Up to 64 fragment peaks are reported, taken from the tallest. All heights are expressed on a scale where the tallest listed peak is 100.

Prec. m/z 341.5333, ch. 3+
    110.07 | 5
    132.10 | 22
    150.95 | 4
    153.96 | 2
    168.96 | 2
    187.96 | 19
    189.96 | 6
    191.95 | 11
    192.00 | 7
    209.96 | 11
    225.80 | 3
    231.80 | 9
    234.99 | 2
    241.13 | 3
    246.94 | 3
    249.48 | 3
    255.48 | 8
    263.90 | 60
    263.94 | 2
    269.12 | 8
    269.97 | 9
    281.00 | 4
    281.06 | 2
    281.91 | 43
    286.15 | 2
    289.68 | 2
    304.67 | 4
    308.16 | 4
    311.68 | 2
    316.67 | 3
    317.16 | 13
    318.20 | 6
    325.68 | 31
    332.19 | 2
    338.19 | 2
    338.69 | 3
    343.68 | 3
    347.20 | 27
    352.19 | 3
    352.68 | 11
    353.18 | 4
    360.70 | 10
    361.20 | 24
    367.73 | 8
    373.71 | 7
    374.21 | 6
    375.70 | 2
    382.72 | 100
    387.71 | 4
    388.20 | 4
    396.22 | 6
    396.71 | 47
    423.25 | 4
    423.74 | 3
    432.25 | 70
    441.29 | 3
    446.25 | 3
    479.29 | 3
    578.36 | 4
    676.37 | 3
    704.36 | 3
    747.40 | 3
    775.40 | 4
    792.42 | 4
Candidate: ERHARAAVL [confident]
Molecular formula: C43H75N17O12; Error: -0.0 ppm; Cleavages seen: 5 of 8; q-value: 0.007; Precursor neutral mass: 1021.578 Da
Fragment assignments: Imm-H (110.07), y1 (132.10), b2-NH3 (269.12), b2 (286.15), b5-H2O++ (316.67), b5-NH3++ (317.16), b5++ (325.68), b6-H2O++ (352.19), b6-NH3++ (352.68), b6++ (361.20), b7-H2O++ (387.71), b7-NH3++ (388.20), b7++ (396.71), b8++ (446.25), b6-NH3 (704.36), b7-NH3 (775.40), b7 (792.42)

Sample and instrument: Organism of origin: Homo sapiens. Conditions of this sample: material: peripheral blood mononuclear cells; clinical group: acute myeloid leukemia; extract: HLA-bound peptides (immunoprecipitation). Sample preparation did not include digestion with a protease. The peptide ions were fragmented by HCD.